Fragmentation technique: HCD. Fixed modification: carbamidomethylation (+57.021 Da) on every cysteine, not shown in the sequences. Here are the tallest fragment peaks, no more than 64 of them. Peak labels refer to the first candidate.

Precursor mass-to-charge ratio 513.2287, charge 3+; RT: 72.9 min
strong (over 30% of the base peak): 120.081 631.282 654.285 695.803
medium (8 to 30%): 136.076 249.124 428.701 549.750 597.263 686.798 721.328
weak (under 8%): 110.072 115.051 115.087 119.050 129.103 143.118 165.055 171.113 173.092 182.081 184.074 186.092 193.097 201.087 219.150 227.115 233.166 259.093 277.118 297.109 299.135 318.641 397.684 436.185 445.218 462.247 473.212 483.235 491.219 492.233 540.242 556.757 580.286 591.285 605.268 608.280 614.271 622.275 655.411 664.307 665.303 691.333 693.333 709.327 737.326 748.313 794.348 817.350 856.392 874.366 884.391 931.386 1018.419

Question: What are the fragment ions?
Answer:
- 115.051: int. GG
- 120.081: imm F
- 136.076: imm Y
- 182.081: y(1)+
- 249.124: a(2)+
- 277.118: b(2)+
- 297.109: y(2)+
- 299.135: y(5)++
- 318.641: y(6)-H2O++
- 436.185: y(3)-NH3+
- 540.242: y(4)+
- 597.263: y(5)+
- 622.275: y(12)-H2O++
- 631.282: y(12)++
- 654.285: y(6)+
- 664.307: b(6)+
- 686.798: y(13)-H2O++
- 693.333: a(7)+
- 695.803: y(13)++
- 721.328: b(7)+
- 817.350: y(7)+
- 856.392: a(8)+
- 874.366: y(8)+
- 884.391: b(8)+
- 931.386: y(9)+
- 1018.419: y(10)+

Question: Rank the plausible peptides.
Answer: FESRSGGYGGSRDY [99%]